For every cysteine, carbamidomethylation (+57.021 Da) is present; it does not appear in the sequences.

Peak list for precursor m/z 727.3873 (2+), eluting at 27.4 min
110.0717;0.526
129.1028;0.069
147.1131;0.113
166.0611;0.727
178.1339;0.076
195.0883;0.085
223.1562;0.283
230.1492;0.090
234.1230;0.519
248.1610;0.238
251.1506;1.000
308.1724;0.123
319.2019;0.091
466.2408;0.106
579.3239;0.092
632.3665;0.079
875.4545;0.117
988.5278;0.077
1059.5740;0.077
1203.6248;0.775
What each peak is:
y_1	147.1131
y_2	248.1610
y_3	319.2019
y_6	632.3665
y_9	875.4545
y_10	988.5278
y_11	1059.5740
y_13	1203.6248
b_2	251.1506
b_3	308.1724
b_5	466.2408
b_6	579.3239
y_1-H2O	129.1028
y_2-H2O	230.1492
a_2	223.1562
int HG	195.0883
immonium H	110.0717
Peptide matches:
- IHGSALGADELAATK	0.99
PTMs: none
Formula: C62H104N18O22
Calculated monoisotopic mass: 1452.7573 Da
Bonds covered: 9 of 14
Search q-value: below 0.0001
Neutral mass: 1452.760 Da

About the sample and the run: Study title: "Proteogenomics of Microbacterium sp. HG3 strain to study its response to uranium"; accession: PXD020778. organism=Microbacterium sp. Recorded for this sample: strain: HG3. Proteolysis was carried out with trypsin. The peptides were measured on Q Exactive HF.